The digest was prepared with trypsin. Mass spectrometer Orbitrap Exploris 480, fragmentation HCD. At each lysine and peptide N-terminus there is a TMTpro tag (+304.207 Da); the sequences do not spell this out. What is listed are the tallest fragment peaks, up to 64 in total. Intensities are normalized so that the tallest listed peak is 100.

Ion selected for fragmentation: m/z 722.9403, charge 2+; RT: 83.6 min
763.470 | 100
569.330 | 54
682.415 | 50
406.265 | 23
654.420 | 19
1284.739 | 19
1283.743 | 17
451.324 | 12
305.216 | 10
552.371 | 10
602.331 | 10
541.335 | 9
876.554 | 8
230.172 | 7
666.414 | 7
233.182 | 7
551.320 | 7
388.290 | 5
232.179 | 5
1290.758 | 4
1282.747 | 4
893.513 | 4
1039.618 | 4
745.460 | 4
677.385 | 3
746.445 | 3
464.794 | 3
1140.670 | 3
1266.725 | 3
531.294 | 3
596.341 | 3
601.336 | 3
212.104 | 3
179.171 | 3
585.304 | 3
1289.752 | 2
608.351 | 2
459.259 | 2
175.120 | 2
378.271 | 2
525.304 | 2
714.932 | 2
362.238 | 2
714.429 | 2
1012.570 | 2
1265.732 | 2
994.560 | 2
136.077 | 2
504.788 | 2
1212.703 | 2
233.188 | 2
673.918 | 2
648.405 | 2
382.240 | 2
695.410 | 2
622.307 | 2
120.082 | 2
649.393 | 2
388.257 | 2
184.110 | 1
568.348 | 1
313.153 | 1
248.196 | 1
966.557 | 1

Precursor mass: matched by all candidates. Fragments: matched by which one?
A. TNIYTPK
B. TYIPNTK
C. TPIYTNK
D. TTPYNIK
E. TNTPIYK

B, TYIPNTK. In terms of matched b and y ions, the counts are 4 for A, 12 for B, 5 for C, 4 for D and 4 for E.

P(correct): 99%
Labelled peaks: immonium Y at 136.077, PN-CO internal at 184.110, PN internal at 212.104, intact tag at 305.216, PNT internal at 313.153, a1 at 378.271, y4++ at 382.240, b1 at 406.265, y1 at 451.324, a2 at 541.335, b2-H2O at 551.320, y2 at 552.371, b2 at 569.330, y3-H2O at 648.405, y3-NH3 at 649.393, a3 at 654.420, y3 at 666.414, b3 at 682.415, precursor-NH3++ at 714.429, precursor-NH3++ 13C at 714.932, y4-H2O at 745.460, y4-NH3 at 746.445, y4 at 763.470, y5 at 876.554, b5 at 893.513, b6 at 994.560, y6 at 1039.618